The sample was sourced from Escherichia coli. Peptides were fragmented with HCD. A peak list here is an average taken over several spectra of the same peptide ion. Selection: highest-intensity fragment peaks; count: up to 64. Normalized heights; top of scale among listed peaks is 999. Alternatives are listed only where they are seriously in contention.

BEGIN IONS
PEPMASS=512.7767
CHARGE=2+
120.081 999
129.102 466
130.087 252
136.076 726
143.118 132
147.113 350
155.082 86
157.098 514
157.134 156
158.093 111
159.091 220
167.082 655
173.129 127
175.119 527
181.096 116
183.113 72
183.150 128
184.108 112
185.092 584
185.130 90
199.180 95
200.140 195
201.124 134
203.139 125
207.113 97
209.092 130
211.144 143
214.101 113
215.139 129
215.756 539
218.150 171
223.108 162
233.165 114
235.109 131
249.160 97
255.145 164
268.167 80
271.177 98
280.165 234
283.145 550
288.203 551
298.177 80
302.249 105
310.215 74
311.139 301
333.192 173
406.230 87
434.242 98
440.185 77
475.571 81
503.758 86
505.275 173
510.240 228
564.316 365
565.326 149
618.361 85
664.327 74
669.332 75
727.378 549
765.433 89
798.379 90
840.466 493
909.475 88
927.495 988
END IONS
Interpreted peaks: 175.119 is y1 | 288.203 is y2 | 564.316 is y4 | 727.378 is y5 | 840.466 is y6 | 927.495 is y7 | 185.092 is b2 | 298.177 is b3 | 158.093 is y1-17 | 271.177 is y2-17 | 167.082 is b2-18 | 280.165 is b3-18 | 157.098 is a2 | 173.129 is int SL-28 | 183.113 is int SL-18 | 201.124 is int SL | 283.145 is int YF-28 | 311.139 is int YF | 440.185 is int YFE | 120.081 is immonium F | 136.076 is immonium Y | 565.326 is y4 isotope
Peptide candidates:
1) PSLYFEIR | firm
Modified residues: none; Matched intensity: 59%